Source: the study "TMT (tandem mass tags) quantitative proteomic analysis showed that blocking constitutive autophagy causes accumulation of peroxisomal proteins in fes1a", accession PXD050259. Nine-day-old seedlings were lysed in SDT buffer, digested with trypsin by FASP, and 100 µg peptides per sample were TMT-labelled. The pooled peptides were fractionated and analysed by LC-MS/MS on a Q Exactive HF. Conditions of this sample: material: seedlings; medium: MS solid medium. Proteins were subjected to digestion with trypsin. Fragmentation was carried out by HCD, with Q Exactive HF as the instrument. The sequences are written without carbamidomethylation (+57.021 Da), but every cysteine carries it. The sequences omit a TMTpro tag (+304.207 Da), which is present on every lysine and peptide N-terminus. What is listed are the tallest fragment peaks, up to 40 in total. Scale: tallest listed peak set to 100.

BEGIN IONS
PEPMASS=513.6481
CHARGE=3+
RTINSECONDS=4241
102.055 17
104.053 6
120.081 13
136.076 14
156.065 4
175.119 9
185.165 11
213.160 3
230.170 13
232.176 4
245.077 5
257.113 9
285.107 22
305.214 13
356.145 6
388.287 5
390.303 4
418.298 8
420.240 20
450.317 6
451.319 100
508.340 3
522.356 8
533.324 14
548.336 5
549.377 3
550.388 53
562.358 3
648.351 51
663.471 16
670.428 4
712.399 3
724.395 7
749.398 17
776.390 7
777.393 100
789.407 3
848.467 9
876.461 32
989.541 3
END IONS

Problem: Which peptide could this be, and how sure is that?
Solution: DLDEVLVK
P(correct): 0.99
Runners-up: none

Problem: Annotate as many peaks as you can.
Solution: 102.055 [immonium E] | 185.165 [internal VL-CO] | 213.160 [internal VL] | 245.077 [internal DE] | 305.214 [cleaved tag] | 420.240 [b1] | 451.319 [y1] | 533.324 [b2] | 550.388 [y2] | 648.351 [b3] | 663.471 [y3] | 749.398 [a4] | 777.393 [b4] | 848.467 [a5] | 876.461 [b5] | 989.541 [b6]

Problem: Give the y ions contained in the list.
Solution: y1, y2 and y3.

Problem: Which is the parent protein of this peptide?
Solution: Peptidyl-prolyl cis-trans isomerase FKBP62 (FKBP62, Q38931), residues 172 to 179; number of other genes with the same peptide: 3.